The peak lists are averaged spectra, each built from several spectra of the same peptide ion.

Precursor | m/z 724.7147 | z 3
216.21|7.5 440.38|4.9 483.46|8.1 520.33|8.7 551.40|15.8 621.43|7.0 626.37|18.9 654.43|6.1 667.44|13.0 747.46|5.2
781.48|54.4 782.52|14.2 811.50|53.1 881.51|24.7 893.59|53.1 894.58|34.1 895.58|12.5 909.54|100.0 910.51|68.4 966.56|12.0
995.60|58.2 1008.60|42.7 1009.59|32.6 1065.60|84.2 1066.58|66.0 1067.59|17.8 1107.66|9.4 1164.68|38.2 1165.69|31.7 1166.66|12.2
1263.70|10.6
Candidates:
  AIAAHSGSDVVGITINEYQVK (high, 90%)
Elemental formula: C95H154N26O32; Calculated monoisotopic mass: 2171.1222 Da; Intensity explained: 74%; Residues whose order the peaks leave open: A1-S6, G7-V10, I13-T14, I15-K21
Annotation:
909.54,b10
1065.60,b12
910.51,b10 13C
1066.58,b12 13C
811.50,y15²⁺
893.59,y7
1008.60,b11
1164.68,y10
894.58,y7 13C
1009.59,b11 13C
1165.69,y10 13C
881.51,a10
551.40,b6
667.44,a8
1263.70,y11
1107.66,y9
520.33,y4-NH3

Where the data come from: The sample was sourced from Zea mays. Fragmentation used: HCD. The fragment scans are low resolution (about ±0.5 m/z).